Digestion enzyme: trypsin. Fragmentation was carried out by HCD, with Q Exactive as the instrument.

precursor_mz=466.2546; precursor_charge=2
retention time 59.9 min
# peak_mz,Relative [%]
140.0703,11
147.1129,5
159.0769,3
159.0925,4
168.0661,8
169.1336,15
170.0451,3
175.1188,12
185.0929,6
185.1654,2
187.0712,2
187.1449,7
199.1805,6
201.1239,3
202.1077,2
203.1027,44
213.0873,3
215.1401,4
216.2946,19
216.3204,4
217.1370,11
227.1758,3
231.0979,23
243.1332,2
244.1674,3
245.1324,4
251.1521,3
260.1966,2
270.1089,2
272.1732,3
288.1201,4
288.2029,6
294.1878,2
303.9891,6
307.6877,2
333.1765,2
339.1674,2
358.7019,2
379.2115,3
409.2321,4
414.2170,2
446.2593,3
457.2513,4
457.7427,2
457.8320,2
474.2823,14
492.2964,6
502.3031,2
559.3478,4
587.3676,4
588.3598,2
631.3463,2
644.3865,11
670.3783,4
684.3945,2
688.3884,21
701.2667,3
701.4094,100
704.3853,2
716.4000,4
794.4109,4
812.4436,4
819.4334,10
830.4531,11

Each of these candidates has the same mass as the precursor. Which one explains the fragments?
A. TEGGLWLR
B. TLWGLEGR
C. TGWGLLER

A fits best.

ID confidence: 99%
Labelled peaks:
| m/z | ion |
|---|---|
| 701.41 | y6 |
| 203.10 | a2 |
| 231.10 | b2 |
| 474.28 | y3 |
| 175.12 | y1 |
| 644.39 | y5 |
| 830.45 | y7 |
| 288.20 | y2 |
| 288.12 | b3 |
| 587.37 | y4 |
| 812.44 | y7-H2O |
| 457.25 | parent-H2O^2 |
| 159.09 | immonium W |
| 213.09 | b2-H2O |
| 159.08 | int(EG-CO) |
| 187.07 | int(EG) |
| 414.22 | int(GGLW) |
| 294.19 | y4^2 |
| 270.11 | b3-H2O |
| 457.74 | parent-NH3^2 |
Further peaks fit a co-eluting peptide: LMEILADK, 2+, precursor 466.76. Ions: y1 147.11, b2 245.13, y3 333.18, y4 446.26, y5 559.35, y6 688.39, y7 819.43